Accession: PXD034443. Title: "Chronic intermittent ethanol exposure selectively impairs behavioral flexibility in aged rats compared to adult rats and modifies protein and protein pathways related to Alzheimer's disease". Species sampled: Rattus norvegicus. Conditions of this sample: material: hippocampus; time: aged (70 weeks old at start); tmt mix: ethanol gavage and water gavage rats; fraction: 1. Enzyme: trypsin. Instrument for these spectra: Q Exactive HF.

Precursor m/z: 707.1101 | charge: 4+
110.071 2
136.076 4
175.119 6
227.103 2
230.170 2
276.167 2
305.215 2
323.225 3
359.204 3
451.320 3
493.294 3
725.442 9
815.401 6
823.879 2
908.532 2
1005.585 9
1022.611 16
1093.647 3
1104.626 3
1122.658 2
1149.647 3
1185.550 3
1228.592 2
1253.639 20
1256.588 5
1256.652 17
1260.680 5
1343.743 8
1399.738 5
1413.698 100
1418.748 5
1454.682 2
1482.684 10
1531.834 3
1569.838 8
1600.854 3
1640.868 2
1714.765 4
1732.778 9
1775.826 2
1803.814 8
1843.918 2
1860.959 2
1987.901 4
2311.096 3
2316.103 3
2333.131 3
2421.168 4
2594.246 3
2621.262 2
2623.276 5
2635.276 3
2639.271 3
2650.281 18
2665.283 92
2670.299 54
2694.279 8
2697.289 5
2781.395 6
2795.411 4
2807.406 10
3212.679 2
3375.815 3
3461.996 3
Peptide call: no confident match
Measured neutral mass: 2824.411 Da